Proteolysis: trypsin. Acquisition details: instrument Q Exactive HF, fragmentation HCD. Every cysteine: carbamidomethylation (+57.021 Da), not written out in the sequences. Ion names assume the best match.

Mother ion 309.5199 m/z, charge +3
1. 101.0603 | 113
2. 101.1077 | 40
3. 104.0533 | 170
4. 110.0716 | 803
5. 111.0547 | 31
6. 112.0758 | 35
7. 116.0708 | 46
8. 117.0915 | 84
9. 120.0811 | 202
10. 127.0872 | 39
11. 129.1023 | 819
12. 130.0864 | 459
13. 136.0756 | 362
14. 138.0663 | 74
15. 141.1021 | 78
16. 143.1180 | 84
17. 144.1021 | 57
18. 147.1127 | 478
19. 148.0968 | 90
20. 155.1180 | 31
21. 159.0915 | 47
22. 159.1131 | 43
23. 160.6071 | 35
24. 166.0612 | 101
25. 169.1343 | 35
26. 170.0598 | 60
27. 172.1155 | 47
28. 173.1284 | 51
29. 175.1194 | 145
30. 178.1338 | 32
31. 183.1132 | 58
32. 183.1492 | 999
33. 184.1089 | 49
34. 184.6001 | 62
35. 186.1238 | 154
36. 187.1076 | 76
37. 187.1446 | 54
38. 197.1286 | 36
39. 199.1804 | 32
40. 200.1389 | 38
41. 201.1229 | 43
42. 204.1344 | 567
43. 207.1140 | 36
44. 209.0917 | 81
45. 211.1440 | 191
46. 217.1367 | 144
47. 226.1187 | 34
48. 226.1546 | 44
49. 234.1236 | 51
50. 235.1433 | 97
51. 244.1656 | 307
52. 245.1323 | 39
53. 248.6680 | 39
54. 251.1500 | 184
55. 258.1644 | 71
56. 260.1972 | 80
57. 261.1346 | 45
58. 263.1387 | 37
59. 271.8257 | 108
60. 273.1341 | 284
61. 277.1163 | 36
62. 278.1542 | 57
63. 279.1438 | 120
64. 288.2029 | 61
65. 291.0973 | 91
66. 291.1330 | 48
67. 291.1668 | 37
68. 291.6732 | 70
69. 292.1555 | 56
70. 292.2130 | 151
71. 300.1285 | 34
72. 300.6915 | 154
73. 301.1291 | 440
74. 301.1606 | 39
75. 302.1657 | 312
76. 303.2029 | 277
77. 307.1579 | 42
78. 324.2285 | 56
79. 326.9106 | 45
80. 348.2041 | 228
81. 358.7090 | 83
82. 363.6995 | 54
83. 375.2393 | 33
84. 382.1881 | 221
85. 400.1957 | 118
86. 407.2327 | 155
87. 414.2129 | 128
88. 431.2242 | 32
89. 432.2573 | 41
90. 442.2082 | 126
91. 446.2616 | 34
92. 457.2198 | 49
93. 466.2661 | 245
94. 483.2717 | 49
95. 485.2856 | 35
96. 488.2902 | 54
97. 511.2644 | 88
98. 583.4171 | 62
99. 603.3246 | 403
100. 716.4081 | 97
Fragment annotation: 147.1127 y1 +K | 204.1344 y2 +G | 303.2029 y3 +V | 466.2661 y4 +Y | 603.3246 y5 +H | 302.1657 y5 2+ | 716.4081 y6 +I | 358.7090 y6 2+ | 407.2327 y7 2+ +P | 271.8257 y7 3+ | 211.1440 b2 +IP | 324.2285 b3 +I | 129.1023 y1-H2O | 130.0864 y1-NH3 | 186.1238 y2-H2O | 187.1076 y2-NH3 | 183.1492 a2 | 235.1433 internal-YV-CO | 251.1500 internal-IH | 263.1387 internal-YV | 273.1341 internal-HY-CO | 301.1291 internal-HY | 348.2041 internal-PIH | 400.1957 internal-HYV | 414.2129 internal-IHY | 457.2198 internal-HYVG | 511.2644 internal-PIHY | 101.1077 Imm-K | 110.0716 Imm-H | 136.0756 Imm-Y
Rank 1: IPIHYVGK
How sure: 99%
Modified residues: none
Molecular formula: C45H71N11O10
Precursor mass error: -0.7 ppm
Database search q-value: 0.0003
Measured neutral mass: 925.538 Da